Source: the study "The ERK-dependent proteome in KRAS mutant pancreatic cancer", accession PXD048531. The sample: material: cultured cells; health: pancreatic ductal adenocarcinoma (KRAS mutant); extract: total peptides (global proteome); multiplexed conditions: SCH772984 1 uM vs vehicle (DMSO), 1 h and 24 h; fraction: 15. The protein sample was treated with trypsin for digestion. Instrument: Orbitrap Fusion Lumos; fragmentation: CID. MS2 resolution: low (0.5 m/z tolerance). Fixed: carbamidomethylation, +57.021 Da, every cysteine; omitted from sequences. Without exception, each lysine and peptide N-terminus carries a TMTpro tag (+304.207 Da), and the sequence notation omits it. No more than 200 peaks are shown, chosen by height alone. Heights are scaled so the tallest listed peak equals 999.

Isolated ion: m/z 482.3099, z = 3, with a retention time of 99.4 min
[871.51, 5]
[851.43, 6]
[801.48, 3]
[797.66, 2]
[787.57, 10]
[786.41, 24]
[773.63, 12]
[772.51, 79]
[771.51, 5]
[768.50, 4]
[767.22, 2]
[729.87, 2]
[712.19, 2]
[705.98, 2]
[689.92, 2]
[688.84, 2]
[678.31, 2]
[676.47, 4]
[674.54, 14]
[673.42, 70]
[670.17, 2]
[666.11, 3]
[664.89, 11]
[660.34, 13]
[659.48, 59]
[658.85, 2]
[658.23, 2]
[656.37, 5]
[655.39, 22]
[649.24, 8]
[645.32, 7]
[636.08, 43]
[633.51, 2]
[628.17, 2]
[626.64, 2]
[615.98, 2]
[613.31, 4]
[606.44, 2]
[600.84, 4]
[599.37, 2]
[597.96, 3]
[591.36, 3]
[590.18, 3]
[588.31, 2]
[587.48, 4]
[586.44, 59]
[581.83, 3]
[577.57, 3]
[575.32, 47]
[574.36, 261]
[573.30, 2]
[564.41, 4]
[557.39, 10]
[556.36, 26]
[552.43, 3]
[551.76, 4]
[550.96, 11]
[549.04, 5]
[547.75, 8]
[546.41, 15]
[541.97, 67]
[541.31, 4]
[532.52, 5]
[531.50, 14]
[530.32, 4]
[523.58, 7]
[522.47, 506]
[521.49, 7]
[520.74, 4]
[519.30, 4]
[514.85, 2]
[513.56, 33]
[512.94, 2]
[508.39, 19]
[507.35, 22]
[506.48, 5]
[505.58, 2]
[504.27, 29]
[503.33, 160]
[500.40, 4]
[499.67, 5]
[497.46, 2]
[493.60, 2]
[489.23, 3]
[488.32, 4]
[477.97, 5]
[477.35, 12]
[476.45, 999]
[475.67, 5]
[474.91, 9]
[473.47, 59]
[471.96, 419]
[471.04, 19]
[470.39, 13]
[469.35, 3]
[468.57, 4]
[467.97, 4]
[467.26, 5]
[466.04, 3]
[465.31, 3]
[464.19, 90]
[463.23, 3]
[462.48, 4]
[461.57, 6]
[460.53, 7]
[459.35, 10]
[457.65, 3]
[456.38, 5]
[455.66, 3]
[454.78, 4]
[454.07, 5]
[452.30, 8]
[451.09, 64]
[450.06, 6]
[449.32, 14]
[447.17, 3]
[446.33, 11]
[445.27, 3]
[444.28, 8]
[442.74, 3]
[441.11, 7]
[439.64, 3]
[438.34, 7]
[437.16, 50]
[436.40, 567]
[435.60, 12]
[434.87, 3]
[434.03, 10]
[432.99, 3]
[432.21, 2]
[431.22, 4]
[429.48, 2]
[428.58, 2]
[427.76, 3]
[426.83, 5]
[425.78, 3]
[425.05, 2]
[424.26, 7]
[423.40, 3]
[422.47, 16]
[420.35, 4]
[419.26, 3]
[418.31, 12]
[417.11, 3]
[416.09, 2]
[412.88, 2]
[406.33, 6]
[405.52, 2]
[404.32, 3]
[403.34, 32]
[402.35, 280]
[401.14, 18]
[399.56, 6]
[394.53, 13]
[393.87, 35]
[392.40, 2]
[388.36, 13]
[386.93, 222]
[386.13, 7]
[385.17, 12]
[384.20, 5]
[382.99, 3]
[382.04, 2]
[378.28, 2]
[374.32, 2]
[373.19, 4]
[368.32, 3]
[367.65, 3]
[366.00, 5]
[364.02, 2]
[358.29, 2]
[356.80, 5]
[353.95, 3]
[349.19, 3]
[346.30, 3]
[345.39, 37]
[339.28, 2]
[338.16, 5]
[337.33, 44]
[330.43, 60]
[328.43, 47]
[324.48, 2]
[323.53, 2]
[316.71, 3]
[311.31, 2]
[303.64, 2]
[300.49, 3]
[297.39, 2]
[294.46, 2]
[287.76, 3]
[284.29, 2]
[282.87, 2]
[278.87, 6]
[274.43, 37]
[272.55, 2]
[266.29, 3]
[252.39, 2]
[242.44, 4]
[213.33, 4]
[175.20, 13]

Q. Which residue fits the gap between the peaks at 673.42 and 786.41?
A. Difference 112.99, in line with leucine or isoleucine (L/I) (residue mass 113.08).

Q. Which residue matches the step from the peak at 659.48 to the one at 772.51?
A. Taking the difference yields 113.03, in agreement with leucine or isoleucine (L/I), residue mass 113.08.

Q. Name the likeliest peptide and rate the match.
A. ILQLVATGAVR
Certainty: 99%

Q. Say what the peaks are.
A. 337.33: y7++; 345.39: y3; 386.93: b4++; 393.87: y8++; 402.35: y4; 403.34: y4 13C; 436.40: b5++; 471.96: b6++; 476.45: prec-H2O+++; 503.33: y5; 504.27: y5 13C; 522.47: b7++; 541.97: b8-H2O++; 556.36: y6-H2O; 557.39: y6-H2O 13C; 574.36: y6; 575.32: y6 13C; 586.44: b9++; 636.08: b10++; 655.39: y7-H2O; 656.37: y7-H2O 13C; 659.48: b3; 660.34: b3 13C; 673.42: y7; 674.54: y7 13C; 772.51: b4; 773.63: b4 13C; 786.41: y8; 787.57: y8 13C

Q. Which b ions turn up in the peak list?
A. b3, b4, b5, b6, b7, b9 and b10.

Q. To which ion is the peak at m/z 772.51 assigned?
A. The ion b4 accounts for m/z 772.51: the first 4 residues (ILQL), charge 1+.